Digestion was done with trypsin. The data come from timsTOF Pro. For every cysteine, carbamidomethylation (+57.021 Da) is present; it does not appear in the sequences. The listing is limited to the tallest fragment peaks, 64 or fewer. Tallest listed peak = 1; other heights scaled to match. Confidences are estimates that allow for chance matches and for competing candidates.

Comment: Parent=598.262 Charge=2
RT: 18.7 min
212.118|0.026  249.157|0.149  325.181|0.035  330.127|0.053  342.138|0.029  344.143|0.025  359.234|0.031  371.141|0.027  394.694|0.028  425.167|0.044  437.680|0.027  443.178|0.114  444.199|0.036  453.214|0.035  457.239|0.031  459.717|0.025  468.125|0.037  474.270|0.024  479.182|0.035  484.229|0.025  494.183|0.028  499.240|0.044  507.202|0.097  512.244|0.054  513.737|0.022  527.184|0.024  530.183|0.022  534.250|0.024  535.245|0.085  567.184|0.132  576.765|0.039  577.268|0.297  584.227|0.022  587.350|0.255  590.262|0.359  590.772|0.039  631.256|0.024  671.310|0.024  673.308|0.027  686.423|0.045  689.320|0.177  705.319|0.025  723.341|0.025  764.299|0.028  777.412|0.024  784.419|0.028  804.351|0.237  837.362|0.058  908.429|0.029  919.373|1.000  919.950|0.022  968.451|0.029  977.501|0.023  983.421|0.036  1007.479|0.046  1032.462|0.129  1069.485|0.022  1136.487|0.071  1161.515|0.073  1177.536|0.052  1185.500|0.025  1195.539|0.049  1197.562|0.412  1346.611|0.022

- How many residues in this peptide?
  10 amino acid residues.

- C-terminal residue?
  H (histidine).

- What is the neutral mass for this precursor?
  Applying (m/z − 1.00728) × 2 yields 1194.509 Da.

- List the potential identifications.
  YIDDVFTEGH
Estimated probability: 99%
Competing matches: none found

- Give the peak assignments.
  a2+ (249.157), int DDV (330.127), y3+ (342.138), int IDD (344.143), y4-H2O+ (425.167), y4+ (443.178), b4+ (507.202), y5+ (590.262), y6-H2O+ (671.310), y6+ (689.320), y7+ (804.351), y8+ (919.373), b8+ (983.421), y9+ (1032.462)

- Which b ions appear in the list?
  b4 and b8.

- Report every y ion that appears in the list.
  y3, y4, y5, y6, y7, y8 and y9.

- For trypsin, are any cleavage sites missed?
  There are none.